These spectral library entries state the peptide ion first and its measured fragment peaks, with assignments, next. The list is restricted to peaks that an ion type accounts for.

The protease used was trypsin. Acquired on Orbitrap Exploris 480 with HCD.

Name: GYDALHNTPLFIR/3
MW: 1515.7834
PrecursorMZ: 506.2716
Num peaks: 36
110.072 30 imm H
120.081 4 imm F
136.076 67 imm Y
159.078 2 internal DA-CO
175.120 10 y1
187.072 4 internal DA
193.098 100 a2
211.146 2 internal PL
221.093 15 b2
251.152 5 internal LH
252.109 5 internal HN
288.204 3 y2
322.189 3 internal ALH
323.209 5 y5 2+
336.121 6 b3
353.159 3 internal HNT
435.274 17 y3
437.217 10 internal DALH
490.280 6 y8-H2O 2+
490.774 8 y8-NH3 2+
499.285 32 y8 2+
548.357 10 y4
555.828 6 y9 2+
591.346 5 y10 2+
639.852 6 y11-H2O 2+
640.352 12 y11-NH3 2+
645.411 40 y5
648.860 30 y11 2+
746.461 17 y6
771.339 2 b7
842.489 5 y7-H2O
843.476 7 y7-NH3
860.503 40 y7
872.402 3 b8
980.541 2 y8-NH3
997.558 11 y8
Conf.: confident

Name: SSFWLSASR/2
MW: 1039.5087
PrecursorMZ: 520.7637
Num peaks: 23
120.082 76 imm F
147.077 10 a2
157.063 4 b2-H2O
158.094 3 y1-NH3
159.078 9 internal SA
159.093 29 imm W
175.073 7 b2
175.120 12 y1
245.126 4 y2-NH3
262.152 3 y2
304.132 24 b3-H2O
306.162 9 internal FW-CO
322.142 8 b3
333.191 7 y3
334.157 10 internal FW
351.684 3 y6-NH3 2+
387.204 3 internal WLS
420.223 55 y4
480.228 3 a4
508.220 6 b4
533.307 100 y5
719.388 76 y6
866.454 20 y7
Conf.: confident